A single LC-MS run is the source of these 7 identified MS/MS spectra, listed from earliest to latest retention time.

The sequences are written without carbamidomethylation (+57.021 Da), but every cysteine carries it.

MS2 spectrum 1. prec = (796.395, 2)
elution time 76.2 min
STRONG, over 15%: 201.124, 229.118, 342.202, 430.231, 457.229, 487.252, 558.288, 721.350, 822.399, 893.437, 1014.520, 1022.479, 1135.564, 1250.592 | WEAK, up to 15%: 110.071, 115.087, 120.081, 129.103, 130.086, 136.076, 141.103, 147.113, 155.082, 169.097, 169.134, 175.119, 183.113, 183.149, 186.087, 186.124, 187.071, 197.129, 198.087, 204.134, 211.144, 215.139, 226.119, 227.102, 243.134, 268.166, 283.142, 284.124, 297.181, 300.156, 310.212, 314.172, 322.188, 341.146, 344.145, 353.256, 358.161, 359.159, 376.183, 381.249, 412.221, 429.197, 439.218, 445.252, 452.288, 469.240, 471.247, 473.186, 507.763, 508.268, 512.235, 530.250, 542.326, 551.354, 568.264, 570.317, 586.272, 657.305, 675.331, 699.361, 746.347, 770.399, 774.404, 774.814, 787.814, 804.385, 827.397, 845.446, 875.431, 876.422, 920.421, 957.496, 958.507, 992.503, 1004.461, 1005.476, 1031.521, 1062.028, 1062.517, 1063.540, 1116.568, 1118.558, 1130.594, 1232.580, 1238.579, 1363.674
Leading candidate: DIIDLEATYAGPEGK (firm, 99%)
Elemental formula: C70H110N16O26 | Theoretical neutral mass: 1590.7777 Da | Measured neutral mass: 1590.775 Da
Assignments:
- 201.124: a2
- 229.118: b2
- 487.252: y5
- 893.437: y9
- 1250.592: y12
- 1022.479: y10
- 457.229: b4
- 558.288: y6
- 822.399: y8
- 721.350: y7
- 430.231: y4
- 1135.564: y11
- 342.202: b3
- 204.134: y2
- 1363.674: y13
- 136.076: immonium Y
- 358.161: internal DLE
- 129.103: y1-H2O
- 570.317: b5
- 1004.461: y10-H2O
- 804.385: y8-H2O
- 243.134: internal LE
- 699.361: b6
- 226.119: internal AGP
- 875.431: y9-H2O
- 147.113: y1
- 1232.580: y12-H2O
- 770.399: b7
- 429.197: internal DLEA
- 471.247: internal IDLE
- 469.240: y5-H2O
- 155.082: internal GP
- 284.124: internal GPE
- 314.172: internal LEA
- 227.102: internal PE
- 215.139: internal LE-CO
- 439.218: b4-H2O
- 341.146: internal GPEG
- 187.071: internal EG
- 186.124: y2-H2O
- 130.086: y1-NH3
- 412.221: y4-H2O

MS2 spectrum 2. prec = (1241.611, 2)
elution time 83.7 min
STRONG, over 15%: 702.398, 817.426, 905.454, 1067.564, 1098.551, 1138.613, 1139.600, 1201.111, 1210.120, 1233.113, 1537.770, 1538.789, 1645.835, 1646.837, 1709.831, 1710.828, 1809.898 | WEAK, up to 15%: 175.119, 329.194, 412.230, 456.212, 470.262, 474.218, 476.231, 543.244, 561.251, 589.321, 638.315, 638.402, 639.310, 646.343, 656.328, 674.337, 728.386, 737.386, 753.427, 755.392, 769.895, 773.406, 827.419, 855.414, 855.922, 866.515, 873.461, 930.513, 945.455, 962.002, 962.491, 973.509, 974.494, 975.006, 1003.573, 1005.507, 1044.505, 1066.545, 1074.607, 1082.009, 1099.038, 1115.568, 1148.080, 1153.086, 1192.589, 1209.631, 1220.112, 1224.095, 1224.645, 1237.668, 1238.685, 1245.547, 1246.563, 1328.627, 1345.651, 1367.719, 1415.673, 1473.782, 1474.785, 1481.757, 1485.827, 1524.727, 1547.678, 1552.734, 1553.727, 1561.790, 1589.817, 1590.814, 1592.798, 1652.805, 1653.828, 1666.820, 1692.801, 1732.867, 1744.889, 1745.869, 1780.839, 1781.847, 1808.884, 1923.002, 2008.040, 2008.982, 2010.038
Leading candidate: TSVGESLVGDGNEVAHIDLIM(+15.99)GPR (firm, 99%)
Elemental formula: C104H172N30O38S | Theoretical neutral mass: 2481.2170 Da | Measured neutral mass: 2481.207 Da
Assignments:
- 1710.828: y16 M+1
- 1233.113: parent-NH3++
- 1709.831: y16
- 1646.837: y16-CH4SO M+1
- 1067.564: y9
- 702.398: y6
- 1138.613: y10
- 1537.770: y14
- 817.426: y7
- 1645.835: y16-CH4SO
- 656.328: b7-H2O
- 329.194: y3
- 674.337: b7
- 930.513: y8
- 945.455: b10
- 1781.847: b18 M+1
- 755.392: b8-H2O
- 773.406: b8
- 476.231: y4
- 1074.607: y10-CH4SO
- 175.119: y1
- 1473.782: y14-CH4SO
- 638.402: y6-CH4SO
- 753.427: y7-CH4SO
- 1237.668: y11
- 1808.884: y17
- 589.321: y5
- 543.244: b6-H2O
- 1780.839: b18
- 1003.573: y9-CH4SO
- 855.414: y16++
- 561.251: b6
- 866.515: y8-CH4SO
- 646.343: a7
- 412.230: y4-CH4SO
- 1692.801: y16-NH3
- 456.212: b5-H2O
- 474.218: b5
- 1552.734: b16
- 1415.673: b15
- 1652.805: y15
- 1524.727: a16
- 2008.982: y19
- 1245.547: b13

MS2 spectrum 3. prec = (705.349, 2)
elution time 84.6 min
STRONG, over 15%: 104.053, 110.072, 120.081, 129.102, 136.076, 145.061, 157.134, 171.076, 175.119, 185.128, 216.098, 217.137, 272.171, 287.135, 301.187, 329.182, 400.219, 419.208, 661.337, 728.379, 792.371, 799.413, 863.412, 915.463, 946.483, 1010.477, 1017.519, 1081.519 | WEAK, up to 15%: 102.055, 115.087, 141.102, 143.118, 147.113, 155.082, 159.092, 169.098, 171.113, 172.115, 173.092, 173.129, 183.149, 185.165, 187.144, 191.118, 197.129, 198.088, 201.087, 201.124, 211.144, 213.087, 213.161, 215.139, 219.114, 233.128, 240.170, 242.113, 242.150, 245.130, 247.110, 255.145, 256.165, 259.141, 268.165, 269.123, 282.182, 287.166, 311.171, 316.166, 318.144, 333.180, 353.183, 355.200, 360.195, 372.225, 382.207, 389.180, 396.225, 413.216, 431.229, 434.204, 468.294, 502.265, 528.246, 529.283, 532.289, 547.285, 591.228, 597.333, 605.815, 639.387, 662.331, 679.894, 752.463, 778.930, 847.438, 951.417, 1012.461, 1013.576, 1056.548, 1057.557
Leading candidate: SGAIAFAMELM(+15.99)PR (firm, 99%)
Elemental formula: C61H100N16O18S2 | Theoretical neutral mass: 1408.6843 Da | Measured neutral mass: 1408.683 Da
Assignments:
- 216.098: b3
- 1010.477: y8
- 1017.519: y9-CH4SO
- 1081.519: y9
- 946.483: y8-CH4SO
- 863.412: y7
- 120.081: immonium F
- 792.371: y6
- 799.413: y7-CH4SO
- 329.182: b4
- 157.134: internal AI-CO
- 301.187: a4
- 272.171: y2
- 728.379: y6-CH4SO
- 145.061: b2
- 400.219: b5
- 175.119: y1
- 661.337: y5
- 185.128: internal AI
- 104.053: immonium M
- 419.208: y3
- 532.289: y4
- 372.225: a5
- 382.207: b5-H2O
- 468.294: y4-CH4SO
- 191.118: internal AF-CO
- 597.333: y5-CH4SO
- 219.114: internal AF
- 255.145: y2-NH3
- 242.150: internal GAI
- 102.055: immonium E
- 311.171: b4-H2O
- 198.088: b3-H2O
- 529.283: b6-H2O
- 547.285: b6
- 256.165: internal AIA

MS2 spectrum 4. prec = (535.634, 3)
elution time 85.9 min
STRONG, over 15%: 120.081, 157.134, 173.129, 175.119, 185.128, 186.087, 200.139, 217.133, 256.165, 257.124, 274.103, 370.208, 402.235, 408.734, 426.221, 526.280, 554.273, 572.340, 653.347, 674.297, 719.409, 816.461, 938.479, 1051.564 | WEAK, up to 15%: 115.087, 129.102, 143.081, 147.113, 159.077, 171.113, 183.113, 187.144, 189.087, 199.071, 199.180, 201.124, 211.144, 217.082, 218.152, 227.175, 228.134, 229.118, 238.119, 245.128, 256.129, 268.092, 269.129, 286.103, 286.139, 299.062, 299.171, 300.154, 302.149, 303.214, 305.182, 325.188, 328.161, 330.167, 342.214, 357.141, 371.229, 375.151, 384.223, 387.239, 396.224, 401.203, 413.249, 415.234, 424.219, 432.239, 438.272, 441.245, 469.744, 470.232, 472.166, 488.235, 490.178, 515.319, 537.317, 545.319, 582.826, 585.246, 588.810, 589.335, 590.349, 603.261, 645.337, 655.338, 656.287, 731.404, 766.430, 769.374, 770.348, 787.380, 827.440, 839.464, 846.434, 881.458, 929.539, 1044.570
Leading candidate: LAAANIIGDIVQGGHR (firm, 99%)
Elemental formula: C69H117N23O21 | Theoretical neutral mass: 1603.8794 Da | Measured neutral mass: 1603.880 Da
Assignments:
- 157.134: a2
- 938.479: y9
- 185.128: b2
- 1051.564: y10
- 653.347: y6
- 426.221: y4
- 257.124: internal AAN
- 370.208: internal AANI
- 175.119: y1
- 526.280: y10++
- 256.165: b3
- 766.430: y7
- 441.245: b5
- 881.458: y8
- 424.219: b5-NH3
- 469.744: y9++
- 299.171: internal ANI
- 286.139: internal IGD
- 839.464: b9
- 328.161: internal AAAN
- 269.129: y5-NH3++
- 582.826: y11++
- 413.249: a5
Likely interfering peptide: ALDTSADIPFGLPSAK (3+), giving y1 147.113, y2 218.152, b3 300.154, y3 305.182, b4 401.203, y4 402.235, b5 488.235, y5 515.319, y6 572.340, b7 674.297, y7 719.409, b8 787.380, y8 816.461, y9 929.539, y10 1044.570

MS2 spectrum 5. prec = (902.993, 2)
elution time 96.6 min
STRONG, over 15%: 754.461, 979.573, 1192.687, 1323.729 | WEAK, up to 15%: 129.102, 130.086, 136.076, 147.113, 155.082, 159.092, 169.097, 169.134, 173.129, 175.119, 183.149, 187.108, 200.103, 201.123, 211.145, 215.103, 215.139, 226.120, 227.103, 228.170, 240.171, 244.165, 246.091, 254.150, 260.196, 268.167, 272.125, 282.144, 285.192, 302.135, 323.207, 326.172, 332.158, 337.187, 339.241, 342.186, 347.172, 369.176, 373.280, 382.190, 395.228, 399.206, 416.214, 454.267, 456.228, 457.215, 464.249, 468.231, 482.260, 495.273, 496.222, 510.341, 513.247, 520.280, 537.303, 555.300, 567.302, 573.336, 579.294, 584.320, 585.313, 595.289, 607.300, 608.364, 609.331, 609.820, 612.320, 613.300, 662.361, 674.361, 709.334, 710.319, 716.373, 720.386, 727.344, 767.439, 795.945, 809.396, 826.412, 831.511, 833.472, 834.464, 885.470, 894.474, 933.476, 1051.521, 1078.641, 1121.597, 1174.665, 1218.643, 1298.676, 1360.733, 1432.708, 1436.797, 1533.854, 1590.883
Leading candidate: DVGPLMNVPQPFHILK (firm, 99%)
Elemental formula: C84H133N21O21S | Theoretical neutral mass: 1803.9706 Da | Measured neutral mass: 1803.971 Da
Assignments:
- 979.573: y8
- 1192.687: y10
- 754.461: y6
- 1323.729: y11
- 1078.641: y9
- 826.412: b8
- 595.289: b6-H2O
- 720.386: internal PQPFHI
- 482.260: b5
- 510.341: y4
- 795.945: y14++
- 607.300: internal PQPFH
- 187.108: a2
- 211.145: internal PL
- 268.167: internal GPL
- 260.196: y2
- 727.344: b7
- 767.439: y13++
- 555.300: internal PLMNV
- 183.149: internal PL-CO
- 613.300: b6
- 155.082: internal GP
- 147.113: y1
- 809.396: b8-NH3
- 369.176: b4
- 710.319: b7-NH3
- 456.228: internal PLMN
- 129.102: y1-H2O
- 454.267: a5
- 215.103: b2
- 1436.797: y12
- 495.273: internal PFHI
- 464.249: b5-H2O
- 342.186: internal PLM
- 894.474: parent-NH3++
- 662.361: y11++
- 382.190: internal PFH
- 709.334: b7-H2O
- 130.086: y1-NH3
- 373.280: y3
- 1590.883: y14
- 226.120: internal PQ
- 1432.708: b13
- 1533.854: y13
- 399.206: internal GPLM
- 246.091: internal MN
- 272.125: b3
- 1051.521: b10
- 254.150: internal VGP
Likely interfering peptide: AQFVWSQQPAIYLVR (2+), giving y1 175.119, b2 200.103, b3 347.172, y7 831.511, y10 1174.665, y11 1360.733

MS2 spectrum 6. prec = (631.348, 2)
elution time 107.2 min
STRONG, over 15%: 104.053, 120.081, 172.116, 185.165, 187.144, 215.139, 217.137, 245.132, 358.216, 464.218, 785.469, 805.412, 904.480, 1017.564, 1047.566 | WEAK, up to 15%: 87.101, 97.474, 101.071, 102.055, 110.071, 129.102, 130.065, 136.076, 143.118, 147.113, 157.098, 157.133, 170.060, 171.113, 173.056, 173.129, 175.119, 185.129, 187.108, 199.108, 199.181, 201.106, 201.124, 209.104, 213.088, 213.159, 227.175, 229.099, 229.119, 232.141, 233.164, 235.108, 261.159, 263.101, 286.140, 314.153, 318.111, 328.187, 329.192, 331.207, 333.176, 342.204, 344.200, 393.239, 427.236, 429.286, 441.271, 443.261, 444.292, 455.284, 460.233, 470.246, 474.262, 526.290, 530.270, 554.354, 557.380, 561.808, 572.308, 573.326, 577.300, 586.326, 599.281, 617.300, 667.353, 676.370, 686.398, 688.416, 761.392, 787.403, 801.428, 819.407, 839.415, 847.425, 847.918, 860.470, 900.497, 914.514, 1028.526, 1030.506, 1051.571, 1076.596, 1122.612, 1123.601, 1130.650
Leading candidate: MLLVEVIMGEK (firm, 99%)
Elemental formula: C56H100N12O16S2 | Theoretical neutral mass: 1260.6822 Da | Measured neutral mass: 1260.681 Da
Assignments:
- 217.137: a2
- 245.132: b2
- 805.412: y7
- 1017.564: y9
- 904.480: y8
- 358.216: b3
- 104.053: immonium M
- 464.218: y4
- 185.165: internal LV-CO
- 676.370: y6
- 577.300: y5
- 333.176: y3
- 441.271: internal LVEV
- 213.159: internal LV
- 1130.650: y10
- 342.204: internal LVE
- 147.113: y1
- 129.102: y1-H2O
- 201.124: internal VE-CO
- 227.175: internal LL
- 229.119: internal VE
- 787.403: y7-H2O
- 199.181: internal LL-CO
- 344.200: internal VIM
- 328.187: internal VEV
- 586.326: b5
- 102.055: immonium E
- 455.284: internal LLVE
- 318.111: internal MGE

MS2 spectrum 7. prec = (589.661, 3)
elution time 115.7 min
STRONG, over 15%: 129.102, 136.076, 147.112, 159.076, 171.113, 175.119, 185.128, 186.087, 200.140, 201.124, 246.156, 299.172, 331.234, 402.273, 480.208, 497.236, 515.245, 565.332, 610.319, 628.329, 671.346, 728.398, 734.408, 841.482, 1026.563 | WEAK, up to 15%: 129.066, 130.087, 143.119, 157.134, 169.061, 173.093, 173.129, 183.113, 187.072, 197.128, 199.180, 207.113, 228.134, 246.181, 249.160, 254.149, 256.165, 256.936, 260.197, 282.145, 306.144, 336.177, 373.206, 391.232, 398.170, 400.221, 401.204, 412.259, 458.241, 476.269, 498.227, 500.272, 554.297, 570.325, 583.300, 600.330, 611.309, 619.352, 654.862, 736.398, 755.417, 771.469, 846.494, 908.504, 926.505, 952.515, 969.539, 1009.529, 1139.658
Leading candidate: QVATDILGQLYYAALK (firm, 99%)
Elemental formula: C82H131N19O24 | Theoretical neutral mass: 1765.9614 Da | Measured neutral mass: 1765.961 Da
Assignments:
- 728.398: y6
- 136.076: immonium Y
- 628.329: b6
- 841.482: y7
- 1026.563: y9
- 565.332: y5
- 610.319: b6-H2O
- 497.236: b5-H2O
- 515.245: b5
- 186.087: internal GQ
- 402.273: y4
- 129.102: y1-H2O
- 147.112: y1
- 200.140: a2
- 331.234: y3
- 171.113: internal VA
- 185.128: internal AL
- 299.172: b3
- 969.539: y8
- 306.144: internal YAA
- 1009.529: y9-NH3
- 260.197: y2
- 157.134: internal AL-CO
- 398.170: internal YYA
- 952.515: y8-NH3
- 570.325: y10++
- 1139.658: y10
- 228.134: b2
- 611.309: b6-NH3
- 926.505: b9
- 143.119: internal VA-CO
- 173.093: internal AT
- 130.087: y1-NH3
- 282.145: b3-NH3
- 400.221: b4
- 401.204: internal ATDI
- 256.165: internal AAL

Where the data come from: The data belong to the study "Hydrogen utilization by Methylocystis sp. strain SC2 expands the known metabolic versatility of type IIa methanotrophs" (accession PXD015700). The sample under study is from Methylocystis hydrogenophila. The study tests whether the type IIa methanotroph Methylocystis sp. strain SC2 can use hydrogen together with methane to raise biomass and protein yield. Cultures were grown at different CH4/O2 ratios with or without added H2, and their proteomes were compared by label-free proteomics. Sample conditions: strain: SC2; material: cells. Digested with trypsin. MS used: Q Exactive.